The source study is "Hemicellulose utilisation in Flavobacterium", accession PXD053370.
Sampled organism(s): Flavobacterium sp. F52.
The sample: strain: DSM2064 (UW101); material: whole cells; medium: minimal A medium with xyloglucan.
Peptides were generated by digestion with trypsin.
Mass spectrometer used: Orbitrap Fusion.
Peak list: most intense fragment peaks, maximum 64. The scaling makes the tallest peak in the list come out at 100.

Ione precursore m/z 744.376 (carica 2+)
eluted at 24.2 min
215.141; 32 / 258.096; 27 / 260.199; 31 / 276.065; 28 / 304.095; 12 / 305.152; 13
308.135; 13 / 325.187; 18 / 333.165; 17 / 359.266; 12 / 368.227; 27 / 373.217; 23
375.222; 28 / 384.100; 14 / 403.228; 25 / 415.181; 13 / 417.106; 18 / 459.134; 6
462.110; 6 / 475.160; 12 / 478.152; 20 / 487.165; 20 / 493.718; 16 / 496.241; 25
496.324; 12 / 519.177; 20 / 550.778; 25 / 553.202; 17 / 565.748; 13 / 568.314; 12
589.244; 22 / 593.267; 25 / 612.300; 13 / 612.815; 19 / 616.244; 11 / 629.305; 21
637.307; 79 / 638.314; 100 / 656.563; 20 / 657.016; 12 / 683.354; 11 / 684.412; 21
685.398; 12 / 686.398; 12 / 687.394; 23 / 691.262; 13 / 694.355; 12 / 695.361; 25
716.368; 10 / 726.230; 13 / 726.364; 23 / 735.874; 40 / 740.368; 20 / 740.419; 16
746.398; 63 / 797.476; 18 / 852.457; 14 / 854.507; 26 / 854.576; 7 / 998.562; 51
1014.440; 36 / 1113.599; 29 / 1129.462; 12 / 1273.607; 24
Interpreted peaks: {"y2 +LK": 260.199, "y3 +V": 359.266, "y4 +H": 496.324, "y6 +TS": 684.412, "y7 +L": 797.476, "y8 +G": 854.507, "y10 +GS": 998.562, "y11 +D": 1113.599, "y12 +C[+57.0215]": 1273.607, "y12^2": 637.307, "b2 +TL": 215.141, "b7": 691.262, "b6-18": 616.244, "precursor-17^2": 735.874}
Best match: TLC[+57.0215]DGSGLTSHVLK, 0.99
Modifications: carbamidomethylation on C3 | Formula: C62H106N18O22S | Intensity explained: 28% | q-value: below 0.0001 | Measured neutral mass: 1486.737 Da